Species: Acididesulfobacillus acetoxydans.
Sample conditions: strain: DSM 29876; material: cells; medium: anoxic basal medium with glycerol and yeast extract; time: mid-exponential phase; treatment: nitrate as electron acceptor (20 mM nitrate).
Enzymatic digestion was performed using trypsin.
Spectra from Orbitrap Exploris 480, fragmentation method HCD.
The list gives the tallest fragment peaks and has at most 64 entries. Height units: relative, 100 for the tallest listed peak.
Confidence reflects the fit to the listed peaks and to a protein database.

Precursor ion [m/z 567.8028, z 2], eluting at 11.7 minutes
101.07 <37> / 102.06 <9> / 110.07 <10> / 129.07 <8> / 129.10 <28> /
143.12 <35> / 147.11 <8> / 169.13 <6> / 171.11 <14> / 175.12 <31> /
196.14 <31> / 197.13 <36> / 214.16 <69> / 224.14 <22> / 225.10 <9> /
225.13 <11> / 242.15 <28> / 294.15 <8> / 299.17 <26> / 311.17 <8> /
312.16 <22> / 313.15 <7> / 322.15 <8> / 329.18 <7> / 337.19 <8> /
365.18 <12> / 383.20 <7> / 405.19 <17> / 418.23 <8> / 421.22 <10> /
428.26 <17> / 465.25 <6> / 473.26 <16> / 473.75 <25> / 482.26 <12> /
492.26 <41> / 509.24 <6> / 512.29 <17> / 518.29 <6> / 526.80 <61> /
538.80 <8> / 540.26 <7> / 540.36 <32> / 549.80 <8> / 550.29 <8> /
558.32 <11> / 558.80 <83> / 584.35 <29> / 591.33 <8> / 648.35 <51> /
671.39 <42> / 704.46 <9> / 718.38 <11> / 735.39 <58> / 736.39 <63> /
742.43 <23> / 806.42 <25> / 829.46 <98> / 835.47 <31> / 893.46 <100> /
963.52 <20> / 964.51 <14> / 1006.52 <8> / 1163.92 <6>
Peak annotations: 101.07 a1, 143.12 internal VA-CO, 171.11 internal VA, 175.12 y1, 214.16 a2, 224.14 b2-H2O, 225.13 b2-NH3, 242.15 b2, 311.17 b3-H2O, 312.16 b3-NH3, 322.15 y2, 329.18 b3, 383.20 b4-NH3, 421.22 y3, 428.26 y4-CH4SO, 492.26 y4, 558.80 prec-H2O++, 584.35 y6-CH4SO, 591.33 y5, 648.35 y6, 671.39 y7-CH4SO, 735.39 y7, 742.43 y8-CH4SO, 806.42 y8, 829.46 y9-CH4SO, 893.46 y9, 1006.52 y10
Peptide matches:
1. QLSASGVAVM[Oxidation]R 0.99
Modifications: oxidation on M10
Elemental formula: C46H83N15O16S
Mass error: +4.2 ppm
Explained intensity: 60%
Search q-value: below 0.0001
Protein match: Precorrin-6A reductase (DEACI_1646, A0A8S0VWL2)
Location: 17-27
Species: Acididesulfobacillus acetoxydans
Order not fixed by the main ion series: none